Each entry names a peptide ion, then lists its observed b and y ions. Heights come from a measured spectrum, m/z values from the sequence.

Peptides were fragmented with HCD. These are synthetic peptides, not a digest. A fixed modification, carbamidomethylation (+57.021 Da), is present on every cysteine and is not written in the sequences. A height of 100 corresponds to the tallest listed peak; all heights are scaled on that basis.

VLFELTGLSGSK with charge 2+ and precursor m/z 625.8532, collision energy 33
1151.6306  9% [y11]
1038.5466  100% [y10]
891.4782  54% [y9]
762.4356  66% [y8]
649.3515  63% [y7]
548.3038  36% [y6]
519.7769  2% [y10++]
491.2824  6% [y5]
489.2708  7% [b4]
378.1983  26% [y4]
360.2282  8% [b3]
291.1663  11% [y3]
234.1448  3% [y2]
213.1598  56% [b2]
147.1128  2% [y1]

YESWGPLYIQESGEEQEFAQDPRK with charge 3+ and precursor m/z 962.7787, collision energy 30
1777.7987  3% [y15]
1649.7401  3% [y14]
1520.6976  6% [y13]
1433.6655  6% [y12]
1297.6116  4% [y22++]
1254.0955  3% [y21++]
1247.6014  5% [y10]
1161.0559  20% [y20++]
1132.5452  15% [y19++]
1118.5588  5% [y9]
1084.0188  1% [y18++]
1027.4767  9% [y17++]
990.5003  6% [y8]
945.9451  11% [y16++]
889.4030  7% [y15++]
861.4577  10% [y7]
825.3737  4% [y14++]
760.8524  4% [y13++]
717.3364  2% [y12++]
714.3893  9% [y6]
643.3522  5% [y5]
515.2936  3% [y4]
431.2325  6% [y7++]
400.2667  100% [y3]
380.1452  16% [b3]
293.1132  33% [b2]

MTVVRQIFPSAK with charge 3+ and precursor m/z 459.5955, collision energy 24
828.4760  2% [b7]
715.3920  2% [b6]
623.3693  100% [y11++]
572.8455  70% [y10++]
549.3031  5% [y5]
523.3113  17% [y9++]
473.7771  3% [y8++]
402.2347  12% [y4]
358.1996  1% [b6++]
233.0954  9% [b2]
218.1499  2% [y2]
147.1128  2% [y1]

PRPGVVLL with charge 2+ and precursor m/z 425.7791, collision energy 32
719.4563  22% [b7]
606.3722  100% [b6]
507.3038  53% [b5]
408.2354  4% [b4]
360.2318  2% [b7++]
303.6897  6% [b6++]
254.1611  20% [b2]
245.1860  18% [y2]
132.1019  24% [y1]

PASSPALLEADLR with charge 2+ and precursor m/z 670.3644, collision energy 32
1242.6688  21% [y12]
1171.6317  48% [y11]
1084.5997  20% [y10]
1052.5259  4% [b11]
997.5677  100% [y9]
900.5149  14% [y8]
866.4618  1% [b9]
829.4778  18% [y7]
737.4192  2% [b8]
716.3937  28% [y6]
624.3351  4% [b7]
603.3097  17% [y5]
542.8035  3% [y10++]
511.2511  3% [b6]
499.2875  15% [y9++]
474.2671  10% [y4]
440.2140  2% [b5]
403.2299  4% [y3]
343.1612  23% [b4]
288.2030  81% [y2]
256.1292  32% [b3]
175.1190  10% [y1]
169.0972  66% [b2]

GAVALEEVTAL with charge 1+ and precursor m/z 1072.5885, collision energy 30
941.4938  11% [b10]
870.4567  17% [b9]
769.4091  24% [b8]
670.3406  100% [b7]
541.2980  53% [b6]
412.2554  51% [b5]
299.1714  86% [b4]
228.1343  54% [b3]
132.1019  9% [y1]

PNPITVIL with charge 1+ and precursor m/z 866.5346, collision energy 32
735.4399  14% [b7]
655.4389  16% [y6]
622.3559  35% [b6]
523.2875  35% [b5]
422.2398  63% [b4]
309.1557  52% [b3]
245.1860  6% [y2]
212.1030  100% [b2]

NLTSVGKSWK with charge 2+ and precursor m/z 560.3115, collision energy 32
1005.5728  2% [y9]
973.5101  1% [b9]
892.4887  100% [y8]
791.4410  49% [y7]
787.4308  2% [b8]
704.4090  18% [y6]
605.3406  32% [y5]
548.3191  4% [y4]
503.2900  12% [y9++]
446.7480  22% [y8++]
420.2242  15% [y3]
416.2140  1% [b4]
396.2242  5% [y7++]
352.7081  2% [y6++]
333.1921  6% [y2]
329.1819  11% [b3]
228.1343  46% [b2]
147.1128  11% [y1]

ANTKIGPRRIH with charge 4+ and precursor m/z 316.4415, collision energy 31
581.3630  10% [y4]
539.3356  66% [y9++]
488.8118  79% [y8++]
425.2619  47% [y3]
424.7643  100% [y7++]
397.9072  1% [y10+++]
368.2223  46% [y6++]
359.8929  6% [y9+++]
339.7115  5% [y5++]
291.1852  4% [y4++]
283.5120  1% [y7+++]
269.1608  4% [y2]
186.0873  6% [b2]
156.0768  22% [y1]

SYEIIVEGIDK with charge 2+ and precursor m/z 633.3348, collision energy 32
1015.5670  63% [y9]
886.5244  60% [y8]
773.4404  98% [y7]
660.3563  76% [y6]
606.3134  4% [b5]
561.2878  45% [y5]
493.2293  20% [b4]
432.2453  44% [y4]
387.2238  2% [y7++]
380.1452  92% [b3]
375.2238  6% [y3]
262.1397  23% [y2]
251.1026  100% [b2]
147.1128  5% [y1]